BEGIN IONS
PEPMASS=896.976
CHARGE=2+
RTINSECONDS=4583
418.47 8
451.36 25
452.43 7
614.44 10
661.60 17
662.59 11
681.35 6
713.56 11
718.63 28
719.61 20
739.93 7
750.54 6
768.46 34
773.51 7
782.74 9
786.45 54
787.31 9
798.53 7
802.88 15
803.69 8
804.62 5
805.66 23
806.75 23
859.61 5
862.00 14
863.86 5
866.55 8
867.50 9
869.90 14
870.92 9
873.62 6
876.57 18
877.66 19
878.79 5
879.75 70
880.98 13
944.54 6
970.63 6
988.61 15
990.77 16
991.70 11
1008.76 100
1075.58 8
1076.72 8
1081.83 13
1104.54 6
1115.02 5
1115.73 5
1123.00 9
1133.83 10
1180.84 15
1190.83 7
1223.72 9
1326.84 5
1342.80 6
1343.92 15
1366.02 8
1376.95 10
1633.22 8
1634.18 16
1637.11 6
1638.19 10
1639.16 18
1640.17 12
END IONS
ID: SDLIDQMNASGPIK(tmtpro) (confidence 0.90)
PTMs: a TMTpro tag on K14
Molecular formula: C70[13C]7H130N18[15N]2O26S
Intensity explained: 28%
Measured neutral mass: 1791.937 Da
Residues the ladder does not order: S1-M7, P12-I13
Peak assignments:
b_7-17 786.45
y_4 718.63
y_1 451.36
y_5 805.66
y_6 876.57
y_3 661.60
y_7 990.77
b_9 988.61
y_7 13C 991.70
b_7-17 13C 787.31
b_10 1075.58
y_1 13C 452.43
b_13 1342.80
b_9-18 970.63
b_11-17 1115.73
y_6-17 859.61

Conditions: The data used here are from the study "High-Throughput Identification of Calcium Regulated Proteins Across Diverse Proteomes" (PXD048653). Species sampled: Homo sapiens. Conditions of this sample: strain: HEK293T; material: cell lysate, soluble fraction after heating; treatment: thermal gradient 42-62 °C (PISA). The digesting enzyme was trypsin. MS instrument: Orbitrap Eclipse | fragmentation: CID. Fragment masses are of low resolution, good to about 0.5 m/z.